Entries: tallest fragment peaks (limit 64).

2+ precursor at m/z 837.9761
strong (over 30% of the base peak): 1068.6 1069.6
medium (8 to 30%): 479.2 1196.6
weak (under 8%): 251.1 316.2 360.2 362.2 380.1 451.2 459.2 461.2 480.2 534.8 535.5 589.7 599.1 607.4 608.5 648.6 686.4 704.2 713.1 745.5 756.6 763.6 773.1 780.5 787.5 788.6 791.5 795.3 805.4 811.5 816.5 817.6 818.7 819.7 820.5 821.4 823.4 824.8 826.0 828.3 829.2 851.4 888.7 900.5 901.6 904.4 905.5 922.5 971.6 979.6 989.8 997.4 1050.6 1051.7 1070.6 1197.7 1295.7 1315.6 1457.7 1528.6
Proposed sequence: YSEVKPALTNLVAAAK (almost certain)
Modified residues: none
Chemical formula: C76H127N19O23
Mass error: +1.4 ppm
Explained intensity: 75%
Backbone bonds with an ion: 11 of 15
From protein: 5-methyltetrahydropteroyltriglutamate--homocysteine S-methyltransferase (KIW84_032937, A0A068LJH6)
Organism: Pisum sativum
Marked peaks: 360.2 -> y(4), 362.2 -> b(3)-H2O, 380.1 -> b(3), 451.2 -> a(4), 459.2 -> y(5), 461.2 -> b(4)-H2O, 479.2 -> b(4), 480.2 -> b(4) isotope, 599.1 -> y(12)++, 648.6 -> y(13)++, 686.4 -> y(7), 704.2 -> b(6), 756.6 -> y(15)++, 787.5 -> y(8), 788.6 -> y(8) isotope, 829.2 -> p-H2O++, 900.5 -> y(9), 901.6 -> y(9) isotope, 1050.6 -> y(11)-H2O, 1068.6 -> y(11), 1069.6 -> y(11) isotope, 1196.6 -> y(12), 1197.7 -> y(12) isotope, 1457.7 -> b(14)

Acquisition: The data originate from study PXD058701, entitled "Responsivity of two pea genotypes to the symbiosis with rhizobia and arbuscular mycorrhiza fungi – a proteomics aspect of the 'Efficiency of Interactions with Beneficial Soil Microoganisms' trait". In terms of species, the sample is from Lathyrus oleraceus. The protease here was trypsin. Spectra were recorded on LTQ Orbitrap using CID fragmentation. MS2 resolution: low (0.5 m/z tolerance).